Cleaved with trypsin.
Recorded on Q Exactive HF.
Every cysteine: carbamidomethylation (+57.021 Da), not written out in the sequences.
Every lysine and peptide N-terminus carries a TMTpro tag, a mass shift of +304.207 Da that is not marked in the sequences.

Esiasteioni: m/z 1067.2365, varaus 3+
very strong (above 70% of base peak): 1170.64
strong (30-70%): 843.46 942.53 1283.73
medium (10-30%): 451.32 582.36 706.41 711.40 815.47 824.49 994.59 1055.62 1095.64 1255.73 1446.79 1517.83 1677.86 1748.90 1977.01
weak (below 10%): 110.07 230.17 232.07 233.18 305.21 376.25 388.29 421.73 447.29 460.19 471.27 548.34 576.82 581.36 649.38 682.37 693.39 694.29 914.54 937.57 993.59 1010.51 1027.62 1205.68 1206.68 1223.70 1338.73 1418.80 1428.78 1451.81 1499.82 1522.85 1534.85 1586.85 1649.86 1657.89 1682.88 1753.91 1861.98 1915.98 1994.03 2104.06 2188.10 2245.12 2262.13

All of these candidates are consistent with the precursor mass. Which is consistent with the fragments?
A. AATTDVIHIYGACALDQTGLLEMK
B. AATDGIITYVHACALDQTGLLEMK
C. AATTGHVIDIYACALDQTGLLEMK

Option C. Matched fragment ions of the b and y series: 23 for A, 22 for B and 29 for C.

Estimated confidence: very strong, 99%
Fragment ions:
* 451.32 = y1
* 582.36 = y2
* 711.40 = y3
* 824.49 = y4
* 937.57 = y5
* 994.59 = y6
* 1095.64 = y7
* 1223.70 = y8
* 1338.73 = y9
* 1451.81 = y10
* 1522.85 = y11
* 1682.88 = y12
* 1753.91 = y13
* 376.25 = b1
* 447.29 = b2
* 548.34 = b3
* 649.38 = b4
* 706.41 = b5
* 843.46 = b6
* 942.53 = b7
* 1055.62 = b8
* 1170.64 = b9
* 1283.73 = b10
* 1446.79 = b11
* 1517.83 = b12
* 1677.86 = b13
* 1748.90 = b14
* 1861.98 = b15
* 1977.01 = b16
* 693.39 = y3-H2O
* 1205.68 = y8-H2O
* 1206.68 = y8-NH3
* 576.82 = b9-H2O++
* 1428.78 = b11-H2O
* 1499.82 = b12-H2O
* 2188.10 = b18-H2O
* 2245.12 = b19-H2O
* 815.47 = a6
* 914.54 = a7
* 1027.62 = a8
* 1255.73 = a10
* 1418.80 = a11
* 1649.86 = a13
* 232.07 = int. AC
* 460.19 = int. CALD
* 110.07 = imm H
* 305.21 = cleaved tag